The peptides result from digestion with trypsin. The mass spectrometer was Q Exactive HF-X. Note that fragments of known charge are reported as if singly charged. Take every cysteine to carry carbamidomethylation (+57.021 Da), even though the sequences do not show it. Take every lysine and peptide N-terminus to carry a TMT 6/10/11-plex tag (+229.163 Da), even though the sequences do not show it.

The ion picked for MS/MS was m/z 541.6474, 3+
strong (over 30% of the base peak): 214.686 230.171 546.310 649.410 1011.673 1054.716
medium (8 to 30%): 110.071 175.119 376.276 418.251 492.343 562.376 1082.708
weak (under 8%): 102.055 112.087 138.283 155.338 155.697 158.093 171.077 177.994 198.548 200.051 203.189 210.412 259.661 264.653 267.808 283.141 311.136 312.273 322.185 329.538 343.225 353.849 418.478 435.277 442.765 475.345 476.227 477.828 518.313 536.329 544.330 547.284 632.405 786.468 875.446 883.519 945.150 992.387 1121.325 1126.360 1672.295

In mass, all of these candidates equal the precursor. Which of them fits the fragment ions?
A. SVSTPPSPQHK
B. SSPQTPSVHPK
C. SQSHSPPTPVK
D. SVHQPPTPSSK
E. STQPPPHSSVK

STQPPPHSSVK, candidate E.

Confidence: very high
Labelled peaks:
110.07 immonium H
230.17 intact tag
376.28 y1+
418.25 b2+
475.35 y2+
518.31 a3+
546.31 b3+
562.38 y3+
649.41 y4+
786.47 y5+
883.52 y6+